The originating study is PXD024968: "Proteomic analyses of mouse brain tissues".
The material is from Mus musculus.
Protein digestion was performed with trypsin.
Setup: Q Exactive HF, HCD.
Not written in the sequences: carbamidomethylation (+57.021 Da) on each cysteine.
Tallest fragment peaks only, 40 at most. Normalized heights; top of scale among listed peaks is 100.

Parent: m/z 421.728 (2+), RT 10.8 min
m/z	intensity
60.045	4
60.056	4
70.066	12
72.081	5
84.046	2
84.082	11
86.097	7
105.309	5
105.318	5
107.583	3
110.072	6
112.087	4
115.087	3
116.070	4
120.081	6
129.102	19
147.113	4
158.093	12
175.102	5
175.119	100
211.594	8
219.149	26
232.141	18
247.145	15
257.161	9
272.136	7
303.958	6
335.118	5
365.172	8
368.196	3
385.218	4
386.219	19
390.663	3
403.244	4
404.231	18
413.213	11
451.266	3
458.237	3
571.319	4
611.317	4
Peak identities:
175.119  y(1) +R
232.141  y(2) +G
458.237  y(4) +PE
571.319  y(5) +L
272.136  b(2) +RD
385.218  b(3) +L
611.317  b(5) +PE
158.093  y(1)-NH3
368.196  b(3)-NH3
413.213  precursor-NH3++
70.066  Imm-P
84.046  Imm-E-H2O
86.097  Imm-L/I
112.087  Imm-R-NH3
Putative IDs:
1) RDLPEGR	95%
Formula: C34H59N13O12
Calculated monoisotopic mass: 841.4406 Da
Share of listed intensity explained: 48%
Bond coverage: 4 of 6
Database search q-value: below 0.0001
Protein match: Titin (Ttn, A2ASS6)
Location: 25349-25355
Taxon: Mus musculus
Measured neutral mass: 841.441 Da